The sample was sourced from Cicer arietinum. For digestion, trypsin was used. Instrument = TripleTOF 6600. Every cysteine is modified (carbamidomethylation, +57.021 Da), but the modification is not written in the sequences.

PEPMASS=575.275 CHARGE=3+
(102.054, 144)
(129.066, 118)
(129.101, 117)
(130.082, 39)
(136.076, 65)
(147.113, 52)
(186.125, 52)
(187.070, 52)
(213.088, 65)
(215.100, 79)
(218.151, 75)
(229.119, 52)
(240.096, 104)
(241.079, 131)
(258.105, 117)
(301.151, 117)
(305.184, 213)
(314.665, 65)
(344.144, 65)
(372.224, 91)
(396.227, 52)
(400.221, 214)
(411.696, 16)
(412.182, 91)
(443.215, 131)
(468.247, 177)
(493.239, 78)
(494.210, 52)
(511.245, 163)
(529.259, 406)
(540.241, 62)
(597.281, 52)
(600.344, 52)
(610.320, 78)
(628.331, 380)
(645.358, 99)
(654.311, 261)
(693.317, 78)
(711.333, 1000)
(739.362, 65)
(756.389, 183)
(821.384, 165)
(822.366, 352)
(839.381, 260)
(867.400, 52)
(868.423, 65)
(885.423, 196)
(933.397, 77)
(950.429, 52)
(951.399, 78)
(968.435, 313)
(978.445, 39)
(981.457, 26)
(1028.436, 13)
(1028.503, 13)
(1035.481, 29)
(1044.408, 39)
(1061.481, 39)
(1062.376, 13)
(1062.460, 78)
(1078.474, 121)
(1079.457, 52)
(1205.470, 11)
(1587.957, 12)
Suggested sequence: GKDVEVQEQGGEYSAK
Posterior probability: 0.99
Mods: none
Intensity explained: 79%
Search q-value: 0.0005
From protein: Aquaporin PIP2-7 (LOC101513309, A0A1S2XCB1)
Species: Cicer arietinum
Measured neutral mass: 1722.803 Da
Order taken from the database: G1-K2
Fragment assignments: y1 = 147.11, y2 = 218.15, y3 = 305.18, y4 = 468.25, y5 = 597.28, y6 = 654.31, y7 = 711.33, y8 = 839.38, y9 = 968.44, b2 = 186.13, b3 = 301.15, b4 = 400.22, b5 = 529.26, b6 = 628.33, b6^2+ = 314.67, b7 = 756.39, b8 = 885.42, b8^2+ = 443.22, y1-H2O = 129.10, y7-H2O = 693.32, y8-H2O = 821.38, y8-NH3 = 822.37, y9-H2O = 950.43, y9-NH3 = 951.40, y10-H2O = 1078.47, y10-NH3 = 1079.46, y10-NH3^2+ = 540.24, b5-H2O = 511.25, b6-H2O = 610.32, b7-NH3 = 739.36, a4 = 372.22, internal-GE = 187.07, internal-VE = 229.12, internal-DVE = 344.14, immonium E = 102.05, immonium Y = 136.08